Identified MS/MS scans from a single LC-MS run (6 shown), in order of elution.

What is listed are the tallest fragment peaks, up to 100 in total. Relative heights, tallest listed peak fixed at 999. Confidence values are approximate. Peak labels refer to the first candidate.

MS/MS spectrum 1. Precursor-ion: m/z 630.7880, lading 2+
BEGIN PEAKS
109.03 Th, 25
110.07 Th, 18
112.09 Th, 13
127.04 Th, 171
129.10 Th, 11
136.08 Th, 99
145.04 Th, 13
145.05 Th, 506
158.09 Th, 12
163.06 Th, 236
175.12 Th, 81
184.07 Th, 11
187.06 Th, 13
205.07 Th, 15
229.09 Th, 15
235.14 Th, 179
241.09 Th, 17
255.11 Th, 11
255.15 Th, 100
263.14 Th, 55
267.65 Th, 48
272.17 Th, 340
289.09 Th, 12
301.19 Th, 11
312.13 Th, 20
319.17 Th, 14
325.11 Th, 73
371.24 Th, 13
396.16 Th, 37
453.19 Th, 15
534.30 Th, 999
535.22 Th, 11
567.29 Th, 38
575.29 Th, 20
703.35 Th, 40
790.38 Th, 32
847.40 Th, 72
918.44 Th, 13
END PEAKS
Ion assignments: 175.12: y1 +R; 319.17: y3 +SG; 575.29: y7; 703.35: y9 +AG; 790.38: y10 +S; 847.40: y11 +G; 918.44: y12 +A; 229.09: b4; 158.09: y1-NH3; 396.16: b7-H2O; 453.19: b8-H2O; 112.09: immonium R-NH3
Candidate sequences:
1) GGGGGGAGSAGGGAASGR (confidence 90%)
Molecular formula: C46H77N21O21
Calculated monoisotopic mass: 1259.5603 Da
Bonds covered: 8 of 17
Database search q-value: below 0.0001
Source protein: Uncharacterized protein (CHLRE_03g204241v5, A0A2K3DZP0)
Order not fixed by the main ion series: A10-G11, G12-A15, S16-G17

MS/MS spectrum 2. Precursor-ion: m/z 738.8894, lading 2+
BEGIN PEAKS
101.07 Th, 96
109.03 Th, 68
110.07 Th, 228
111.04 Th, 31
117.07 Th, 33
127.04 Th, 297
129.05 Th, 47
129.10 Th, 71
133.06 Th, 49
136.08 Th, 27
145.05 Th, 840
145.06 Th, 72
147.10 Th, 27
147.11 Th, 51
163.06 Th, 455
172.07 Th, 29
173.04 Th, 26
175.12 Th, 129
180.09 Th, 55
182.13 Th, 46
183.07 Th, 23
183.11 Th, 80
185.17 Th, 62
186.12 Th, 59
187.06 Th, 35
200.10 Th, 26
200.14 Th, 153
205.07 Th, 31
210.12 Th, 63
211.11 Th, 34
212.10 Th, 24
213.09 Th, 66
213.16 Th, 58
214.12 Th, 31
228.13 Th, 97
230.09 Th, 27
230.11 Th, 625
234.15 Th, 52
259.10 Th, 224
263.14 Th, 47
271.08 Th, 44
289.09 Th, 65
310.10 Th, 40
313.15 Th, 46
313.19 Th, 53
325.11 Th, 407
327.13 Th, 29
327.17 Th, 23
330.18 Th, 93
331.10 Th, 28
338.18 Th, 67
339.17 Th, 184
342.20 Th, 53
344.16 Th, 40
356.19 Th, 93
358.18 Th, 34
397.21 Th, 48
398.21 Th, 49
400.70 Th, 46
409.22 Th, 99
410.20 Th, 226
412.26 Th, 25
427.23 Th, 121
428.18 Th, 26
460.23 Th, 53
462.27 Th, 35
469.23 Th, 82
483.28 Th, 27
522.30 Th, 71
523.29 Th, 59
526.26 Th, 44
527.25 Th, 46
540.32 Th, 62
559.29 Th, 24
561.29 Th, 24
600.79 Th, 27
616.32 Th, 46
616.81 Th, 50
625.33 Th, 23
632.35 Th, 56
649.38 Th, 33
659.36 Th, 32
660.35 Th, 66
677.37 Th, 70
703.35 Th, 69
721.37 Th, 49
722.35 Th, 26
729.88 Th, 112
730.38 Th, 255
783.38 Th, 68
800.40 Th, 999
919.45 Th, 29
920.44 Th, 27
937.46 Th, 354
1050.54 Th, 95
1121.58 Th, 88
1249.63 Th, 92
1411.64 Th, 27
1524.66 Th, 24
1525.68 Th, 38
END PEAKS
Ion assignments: 175.12: y1 +R; 559.29: y4 +QQQ; 703.35: y6 +GS; 800.40: y7 +P; 400.70: y7(2+); 937.46: y8 +H; 469.23: y8(2+); 1050.54: y9 +L; 1121.58: y10 +A; 561.29: y10(2+); 1249.63: y11 +Q; 625.33: y11(2+); 228.13: b2 +QV; 356.19: b3 +Q; 427.23: b4 +A; 540.32: b5 +L; 677.37: b6 +H; 783.38: y7-NH3; 919.45: y8-H2O; 920.44: y8-NH3; 460.23: y8-H2O(2+); 616.32: y11-H2O(2+); 616.81: y11-NH3(2+); 210.12: b2-H2O; 211.11: b2-NH3; 338.18: b3-H2O; 339.17: b3-NH3; 409.22: b4-H2O; 410.20: b4-NH3; 522.30: b5-H2O; 523.29: b5-NH3; 659.36: b6-H2O; 660.35: b6-NH3; 101.07: a1; 200.14: a2; 649.38: a6; 729.88: parent-H2O(2+); 730.38: parent-NH3(2+); 117.07: internal GS-CO; 145.06: internal GS; 200.10: internal QA; 313.19: internal QAL; 344.16: internal SQQ; 412.26: internal VQAL; 110.07: immonium H
Candidate sequences:
1) QVQALHPGSQQQR (confidence 99%)
Molecular formula: C61H101N23O20
Calculated monoisotopic mass: 1475.7593 Da
Bonds covered: 8 of 12
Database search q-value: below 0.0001
Source protein: Uncharacterized protein (CHLRE_17g718750v5, A0A2K3CQ70)
Order not fixed by the main ion series: Q1-V2, G8-S9

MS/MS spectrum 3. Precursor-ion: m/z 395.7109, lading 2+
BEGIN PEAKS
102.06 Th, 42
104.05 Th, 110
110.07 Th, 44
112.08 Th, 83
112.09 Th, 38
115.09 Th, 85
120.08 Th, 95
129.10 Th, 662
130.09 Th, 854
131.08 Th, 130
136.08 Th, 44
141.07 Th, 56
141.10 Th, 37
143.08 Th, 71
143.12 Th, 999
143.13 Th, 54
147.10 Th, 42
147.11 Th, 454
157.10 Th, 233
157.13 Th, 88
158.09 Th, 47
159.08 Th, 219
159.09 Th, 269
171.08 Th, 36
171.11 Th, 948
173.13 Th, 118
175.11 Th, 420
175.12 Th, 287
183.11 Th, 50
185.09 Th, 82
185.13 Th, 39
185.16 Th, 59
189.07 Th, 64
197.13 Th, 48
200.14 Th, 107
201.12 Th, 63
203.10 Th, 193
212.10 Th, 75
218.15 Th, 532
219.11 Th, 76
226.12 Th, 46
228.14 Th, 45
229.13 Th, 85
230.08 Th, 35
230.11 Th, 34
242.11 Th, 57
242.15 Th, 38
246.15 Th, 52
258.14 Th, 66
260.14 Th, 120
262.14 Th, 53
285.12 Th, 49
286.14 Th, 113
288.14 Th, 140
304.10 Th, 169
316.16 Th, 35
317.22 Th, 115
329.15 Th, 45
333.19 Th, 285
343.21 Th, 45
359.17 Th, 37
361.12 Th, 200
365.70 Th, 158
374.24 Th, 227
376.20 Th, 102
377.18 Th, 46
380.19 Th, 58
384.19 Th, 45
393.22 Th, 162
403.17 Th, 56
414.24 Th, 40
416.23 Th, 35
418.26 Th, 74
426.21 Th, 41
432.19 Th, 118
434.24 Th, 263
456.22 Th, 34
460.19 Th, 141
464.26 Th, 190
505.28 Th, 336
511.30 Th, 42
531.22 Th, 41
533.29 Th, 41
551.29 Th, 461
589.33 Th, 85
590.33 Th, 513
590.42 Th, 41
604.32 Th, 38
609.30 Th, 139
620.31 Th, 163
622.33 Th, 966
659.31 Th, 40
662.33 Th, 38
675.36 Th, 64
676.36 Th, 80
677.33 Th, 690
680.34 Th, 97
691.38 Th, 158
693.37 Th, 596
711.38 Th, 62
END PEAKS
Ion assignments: 147.11: y1 +K; 218.15: y2 +A; 317.22: y3 +V; 374.24: y4 +G; 505.28: y5 +M; 620.31: y6 +D; 677.33: y7 +G; 171.11: b2 +LG; 286.14: b3 +D; 129.10: y1-H2O; 130.09: y1-NH3; 200.14: y2-H2O; 201.12: y2-NH3; 659.31: y7-H2O; 143.12: a2; 258.14: a3; 228.14: internal GVA; 288.14: internal MGV; 304.10: internal GDM; 359.17: internal MGVA; 361.12: internal GDMG; 403.17: internal DMGV; 104.05: immonium M
Candidate sequences:
1) LGDMGVAK (confidence 99%)
Molecular formula: C33H59N9O11S
Calculated monoisotopic mass: 789.4055 Da
Bonds covered: 7 of 7
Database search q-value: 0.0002
Source protein: non-specific serine/threonine protein kinase (CHLRE_05g232750v5, Q6UPR2)
Order not fixed by the main ion series: none

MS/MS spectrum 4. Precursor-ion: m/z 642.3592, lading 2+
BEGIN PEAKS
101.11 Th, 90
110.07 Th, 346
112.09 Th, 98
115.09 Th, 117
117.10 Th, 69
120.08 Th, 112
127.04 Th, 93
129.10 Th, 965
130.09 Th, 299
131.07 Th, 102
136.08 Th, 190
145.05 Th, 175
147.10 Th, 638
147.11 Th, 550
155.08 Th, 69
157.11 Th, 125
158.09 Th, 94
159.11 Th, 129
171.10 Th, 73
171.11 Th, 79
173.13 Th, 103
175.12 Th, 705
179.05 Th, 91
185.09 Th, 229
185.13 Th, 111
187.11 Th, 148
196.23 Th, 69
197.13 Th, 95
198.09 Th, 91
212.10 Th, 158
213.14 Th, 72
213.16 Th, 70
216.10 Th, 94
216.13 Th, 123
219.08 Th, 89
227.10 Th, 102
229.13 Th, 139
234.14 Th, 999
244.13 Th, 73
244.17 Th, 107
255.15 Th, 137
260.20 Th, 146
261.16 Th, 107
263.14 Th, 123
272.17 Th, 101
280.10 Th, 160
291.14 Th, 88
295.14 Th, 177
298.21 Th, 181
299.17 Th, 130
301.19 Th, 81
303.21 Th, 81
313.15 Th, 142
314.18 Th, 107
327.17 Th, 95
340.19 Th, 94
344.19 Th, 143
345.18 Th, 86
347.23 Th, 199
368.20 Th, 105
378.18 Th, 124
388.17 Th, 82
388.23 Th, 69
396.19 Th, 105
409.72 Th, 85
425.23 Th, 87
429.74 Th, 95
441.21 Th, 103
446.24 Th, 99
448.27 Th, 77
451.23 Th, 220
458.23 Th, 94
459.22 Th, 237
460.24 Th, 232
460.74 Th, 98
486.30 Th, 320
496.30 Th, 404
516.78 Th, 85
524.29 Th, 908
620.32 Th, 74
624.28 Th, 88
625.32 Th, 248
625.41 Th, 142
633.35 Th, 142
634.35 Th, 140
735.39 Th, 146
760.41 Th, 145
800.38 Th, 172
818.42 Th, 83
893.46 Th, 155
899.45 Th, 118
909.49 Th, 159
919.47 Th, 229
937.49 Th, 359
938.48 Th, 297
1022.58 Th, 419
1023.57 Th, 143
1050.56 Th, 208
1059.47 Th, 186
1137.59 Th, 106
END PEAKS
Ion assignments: 147.11: y1 +K; 234.14: y2 +S; 347.23: y3 +I; 448.27: y4 +T; 760.41: y7 +PNT; 425.23: b5; 524.29: b6 +V; 735.39: b8 +PN; 368.20: b8(2+); 937.49: b10 +TT; 1050.56: b11 +I; 1137.59: b12 +S; 129.10: y1-H2O; 130.09: y1-NH3; 216.13: y2-H2O; 818.42: b9-H2O; 409.72: b9-H2O(2+); 919.47: b10-H2O; 460.24: b10-H2O(2+); 460.74: b10-NH3(2+); 516.78: b11-H2O(2+); 496.30: a6; 909.49: a10; 633.35: parent-H2O(2+); 212.10: internal GGP; 295.14: internal PNT-H2O; 313.15: internal PNT; 101.11: immonium K; 112.09: immonium R-NH3
Candidate sequences:
1) RGGPGVPNTTISK (confidence 99%)
Molecular formula: C54H94N18O18
Calculated monoisotopic mass: 1282.6993 Da
Bonds covered: 7 of 12
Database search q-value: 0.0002
Source protein: Cilia-and flagella-associated protein 96 (CHLRE_03g146127v5, A8J2Y0)
Order not fixed by the main ion series: R1-G5, P7-N8

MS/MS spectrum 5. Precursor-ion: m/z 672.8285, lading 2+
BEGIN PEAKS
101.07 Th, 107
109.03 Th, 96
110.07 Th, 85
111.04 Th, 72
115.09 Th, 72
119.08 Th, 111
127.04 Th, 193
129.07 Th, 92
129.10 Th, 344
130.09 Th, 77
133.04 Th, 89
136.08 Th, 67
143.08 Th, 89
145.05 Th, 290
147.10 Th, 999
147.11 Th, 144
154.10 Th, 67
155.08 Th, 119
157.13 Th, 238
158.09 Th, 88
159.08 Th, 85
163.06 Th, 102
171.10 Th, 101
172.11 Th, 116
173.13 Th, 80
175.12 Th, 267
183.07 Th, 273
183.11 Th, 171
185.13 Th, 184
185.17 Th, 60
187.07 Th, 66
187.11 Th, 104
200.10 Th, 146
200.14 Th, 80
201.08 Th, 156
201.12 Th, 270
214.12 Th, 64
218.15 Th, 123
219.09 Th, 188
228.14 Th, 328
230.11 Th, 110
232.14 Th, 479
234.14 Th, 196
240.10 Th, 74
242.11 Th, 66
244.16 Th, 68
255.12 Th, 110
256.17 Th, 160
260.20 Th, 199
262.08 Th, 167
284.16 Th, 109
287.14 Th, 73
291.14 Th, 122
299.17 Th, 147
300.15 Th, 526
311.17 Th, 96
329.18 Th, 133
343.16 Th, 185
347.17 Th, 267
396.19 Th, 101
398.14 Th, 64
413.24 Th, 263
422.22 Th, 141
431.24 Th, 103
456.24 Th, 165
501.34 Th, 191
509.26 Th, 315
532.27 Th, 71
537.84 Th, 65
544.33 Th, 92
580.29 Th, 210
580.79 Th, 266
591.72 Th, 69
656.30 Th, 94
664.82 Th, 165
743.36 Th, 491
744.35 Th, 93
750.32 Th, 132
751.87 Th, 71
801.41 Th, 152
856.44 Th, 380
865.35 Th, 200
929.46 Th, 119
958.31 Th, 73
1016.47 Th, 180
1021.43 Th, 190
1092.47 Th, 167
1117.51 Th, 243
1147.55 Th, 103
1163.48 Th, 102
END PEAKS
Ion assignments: 147.11: y1 +K; 234.14: y2 +S; 422.22: y4 +ST; 509.26: y5 +S; 743.36: y7 +AY; 856.44: y8 +L; 1016.47: y9 +C[Carbamidomethyl]; 129.07: b2 +GA; 228.14: b3 +V; 329.18: b4 +T; 129.10: y1-H2O; 130.09: y1-NH3; 311.17: b4-H2O; 101.07: a2; 200.14: a3; 133.04: immonium C(cam); 136.08: immonium Y
Candidate sequences:
1) GAVTC[Carbamidomethyl]LAYSSTSK (confidence 98%)
Molecular formula: C56H93N15O21S
Calculated monoisotopic mass: 1343.6391 Da
Bonds covered: 9 of 12
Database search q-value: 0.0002
Source protein: Uncharacterized protein (CHLRE_01g032150v5, A0A2K3E6T1)
Order not fixed by the main ion series: G1-A2, A7-Y8, S10-T11

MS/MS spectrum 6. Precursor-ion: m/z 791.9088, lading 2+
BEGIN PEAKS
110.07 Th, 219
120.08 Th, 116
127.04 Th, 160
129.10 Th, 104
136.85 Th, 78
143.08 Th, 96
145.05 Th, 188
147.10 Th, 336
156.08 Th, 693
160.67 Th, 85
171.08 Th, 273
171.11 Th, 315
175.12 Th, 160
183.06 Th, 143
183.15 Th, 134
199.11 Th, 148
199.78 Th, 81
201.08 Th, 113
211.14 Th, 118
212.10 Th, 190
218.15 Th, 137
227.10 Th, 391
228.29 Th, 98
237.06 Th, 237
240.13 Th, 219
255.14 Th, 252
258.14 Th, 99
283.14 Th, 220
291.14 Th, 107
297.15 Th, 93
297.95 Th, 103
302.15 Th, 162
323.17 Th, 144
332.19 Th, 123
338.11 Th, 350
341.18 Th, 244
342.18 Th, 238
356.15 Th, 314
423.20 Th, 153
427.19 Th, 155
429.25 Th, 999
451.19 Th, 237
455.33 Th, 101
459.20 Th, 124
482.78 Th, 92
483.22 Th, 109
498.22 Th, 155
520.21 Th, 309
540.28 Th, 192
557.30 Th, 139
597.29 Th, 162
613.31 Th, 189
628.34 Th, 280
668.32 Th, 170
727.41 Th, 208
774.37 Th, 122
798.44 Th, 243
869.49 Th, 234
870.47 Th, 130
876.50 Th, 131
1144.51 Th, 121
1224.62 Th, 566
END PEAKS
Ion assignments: 218.15: y2 +AK; 332.19: y3 +N; 429.25: y4 +P; 557.30: y5 +Q; 628.34: y6 +A; 727.41: y7 +V; 798.44: y8 +A; 869.49: y9 +A; 1224.62: y12 +PEE; 171.11: b2 +LG; 258.14: b3 +S; 129.10: y1-H2O; 540.28: y5-NH3; 240.13: b3-H2O; 341.18: b4-H2O; 283.14: internal PNA; 297.15: internal AQP; 356.15: internal PEE; 498.22: internal PEEAA; 597.29: internal PEEAAV
Candidate sequences:
1) LGSTPEEAAVAQPNAK (confidence 99%)
Molecular formula: C67H111N19O25
Calculated monoisotopic mass: 1581.7999 Da
Bonds covered: 11 of 15
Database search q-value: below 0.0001
Source protein: 1,3-beta-glucan synthase (CHLRE_13g574900v5, A0A2K3CZX6)
Order not fixed by the main ion series: L1-G2, P5-E7, A15-K16

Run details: The sample under study is from Chlamydomonas reinhardtii. The sample: strain: 21gr (CC-1690, mt+); genotype: wild type; material: cilia. Digestion of the proteins employed trypsin. Setup: Q Exactive HF, HCD.